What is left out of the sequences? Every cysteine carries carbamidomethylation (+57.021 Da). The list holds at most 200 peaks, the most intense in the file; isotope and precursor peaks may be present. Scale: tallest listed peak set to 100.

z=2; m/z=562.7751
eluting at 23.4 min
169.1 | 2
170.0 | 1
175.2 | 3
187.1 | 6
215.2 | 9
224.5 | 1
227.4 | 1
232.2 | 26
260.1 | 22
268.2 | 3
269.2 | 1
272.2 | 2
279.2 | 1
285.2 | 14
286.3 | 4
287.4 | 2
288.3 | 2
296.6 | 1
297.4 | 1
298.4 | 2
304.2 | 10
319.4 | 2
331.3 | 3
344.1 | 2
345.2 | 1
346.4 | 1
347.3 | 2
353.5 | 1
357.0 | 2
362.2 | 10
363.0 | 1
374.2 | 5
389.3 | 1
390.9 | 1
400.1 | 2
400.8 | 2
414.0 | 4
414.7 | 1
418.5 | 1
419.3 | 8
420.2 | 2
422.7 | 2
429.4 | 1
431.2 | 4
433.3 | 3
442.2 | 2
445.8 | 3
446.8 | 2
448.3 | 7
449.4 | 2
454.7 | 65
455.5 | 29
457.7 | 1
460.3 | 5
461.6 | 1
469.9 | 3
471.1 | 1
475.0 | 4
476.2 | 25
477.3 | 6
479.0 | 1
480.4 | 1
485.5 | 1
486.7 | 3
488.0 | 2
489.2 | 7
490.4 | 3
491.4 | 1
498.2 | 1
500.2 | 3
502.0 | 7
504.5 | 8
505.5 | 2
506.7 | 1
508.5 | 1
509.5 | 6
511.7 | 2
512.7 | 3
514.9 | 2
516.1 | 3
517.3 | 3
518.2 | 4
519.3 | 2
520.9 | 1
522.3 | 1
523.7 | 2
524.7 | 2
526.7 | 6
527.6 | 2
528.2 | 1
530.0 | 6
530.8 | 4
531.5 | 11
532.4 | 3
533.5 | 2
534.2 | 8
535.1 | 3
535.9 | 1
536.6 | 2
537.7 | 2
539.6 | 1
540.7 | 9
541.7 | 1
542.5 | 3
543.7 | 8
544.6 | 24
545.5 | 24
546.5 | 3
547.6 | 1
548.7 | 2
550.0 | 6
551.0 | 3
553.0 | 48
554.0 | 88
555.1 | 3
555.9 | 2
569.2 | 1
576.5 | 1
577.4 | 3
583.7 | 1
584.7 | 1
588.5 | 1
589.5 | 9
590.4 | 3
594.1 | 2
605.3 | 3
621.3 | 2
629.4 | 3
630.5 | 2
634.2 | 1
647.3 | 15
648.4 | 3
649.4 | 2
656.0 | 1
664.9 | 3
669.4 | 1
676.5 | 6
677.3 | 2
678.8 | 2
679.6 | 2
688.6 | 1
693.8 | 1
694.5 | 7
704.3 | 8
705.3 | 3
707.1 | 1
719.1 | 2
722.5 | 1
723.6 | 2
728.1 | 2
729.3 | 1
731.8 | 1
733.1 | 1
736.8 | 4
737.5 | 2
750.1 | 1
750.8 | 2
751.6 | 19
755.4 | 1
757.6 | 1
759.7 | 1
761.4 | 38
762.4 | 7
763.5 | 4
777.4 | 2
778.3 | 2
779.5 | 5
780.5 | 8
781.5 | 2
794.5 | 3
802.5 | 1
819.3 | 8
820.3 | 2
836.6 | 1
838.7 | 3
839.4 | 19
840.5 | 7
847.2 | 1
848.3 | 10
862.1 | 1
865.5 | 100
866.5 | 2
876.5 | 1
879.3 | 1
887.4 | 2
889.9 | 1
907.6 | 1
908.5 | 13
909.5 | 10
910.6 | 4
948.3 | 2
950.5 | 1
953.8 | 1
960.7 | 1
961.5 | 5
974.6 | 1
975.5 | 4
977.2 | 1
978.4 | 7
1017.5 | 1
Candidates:
1. CVNGYAEAIK (0.99)
Modified residues: only the fixed ones
Calculated mass: 1123.5332 Da
Share of listed intensity explained: 31%
Bonds covered: 7 of 9
Observed mass: 1123.536 Da
Residues whose order the peaks leave open: C1-V2, A8-I9
Annotated peaks:
232.2  a2
260.1  b2
331.3  y3
374.2  b3
431.2  b4
460.3  y4
531.5  y5
532.4  y5 13C
554.0  p-H2O++
577.4  b5-NH3
647.3  b6-H2O
676.5  y6-H2O
694.5  y6
751.6  y7
794.5  b7
848.3  b8-NH3
865.5  y8
866.5  y8 13C
961.5  b9-NH3
978.4  b9

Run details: Taxon: Verticillium longisporum. Sample conditions: strain: Vl43; material: culture supernatant (exoproteome); medium: simulated xylem medium; time: 4 days in test medium after 4 days pre-culture. Digestion of the proteins employed trypsin. Mass spectrometer: LTQ Orbitrap Velos. Fragmentation method: CID. Fragment m/z values are accurate only to about 0.5.